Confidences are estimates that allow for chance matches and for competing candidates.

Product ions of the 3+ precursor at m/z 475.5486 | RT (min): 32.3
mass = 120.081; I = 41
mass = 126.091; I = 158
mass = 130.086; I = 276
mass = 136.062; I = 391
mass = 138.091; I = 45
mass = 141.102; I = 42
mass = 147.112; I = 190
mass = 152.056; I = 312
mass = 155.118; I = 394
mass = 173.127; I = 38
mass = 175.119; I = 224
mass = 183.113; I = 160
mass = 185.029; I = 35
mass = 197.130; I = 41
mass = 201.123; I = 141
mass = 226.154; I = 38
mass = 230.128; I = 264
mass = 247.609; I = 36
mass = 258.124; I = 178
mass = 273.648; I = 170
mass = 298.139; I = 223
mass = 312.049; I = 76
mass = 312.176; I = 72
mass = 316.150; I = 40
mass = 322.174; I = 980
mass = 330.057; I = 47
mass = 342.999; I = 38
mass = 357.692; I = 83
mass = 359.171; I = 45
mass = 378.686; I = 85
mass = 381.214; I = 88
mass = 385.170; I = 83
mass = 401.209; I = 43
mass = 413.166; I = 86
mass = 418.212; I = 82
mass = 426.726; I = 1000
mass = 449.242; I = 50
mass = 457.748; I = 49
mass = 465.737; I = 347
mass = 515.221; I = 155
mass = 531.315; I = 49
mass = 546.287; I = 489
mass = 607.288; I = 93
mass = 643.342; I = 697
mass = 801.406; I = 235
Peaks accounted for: 175.119 -> y1, 312.176 -> y2, 546.287 -> y4, 273.648 -> y4^2, 643.342 -> y5, 322.174 -> y5^2, 357.692 -> y6^2, 801.406 -> y7, 401.209 -> y7^2, 457.748 -> y8^2, 183.113 -> b2-98, 298.139 -> b3-98, 413.166 -> b4-98, 173.127 -> LS-28 internal, 201.123 -> LS internal, 316.150 -> DLS internal
Candidate sequences:
#1 S(+79.97)LDDLSAPPHHR, probability 99%
Theoretical neutral mass: 1423.6245 Da | Error: -0.4 ppm | From protein: Coiled-coil domain-containing protein 85C (CCDC85C, A6NKD9) | Protein's organism: Homo sapiens | Neutral mass: 1423.624 Da

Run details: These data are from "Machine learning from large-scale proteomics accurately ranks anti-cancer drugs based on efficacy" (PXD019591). The sample was sourced from Homo sapiens. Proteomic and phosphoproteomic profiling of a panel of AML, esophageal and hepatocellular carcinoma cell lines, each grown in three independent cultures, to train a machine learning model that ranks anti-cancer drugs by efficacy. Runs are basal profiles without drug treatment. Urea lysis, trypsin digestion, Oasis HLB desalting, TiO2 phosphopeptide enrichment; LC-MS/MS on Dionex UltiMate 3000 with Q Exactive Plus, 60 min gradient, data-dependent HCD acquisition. Recorded for this sample: material: cancer cell line. Enzyme: trypsin. The experiment used Q Exactive Plus as its mass spectrometer.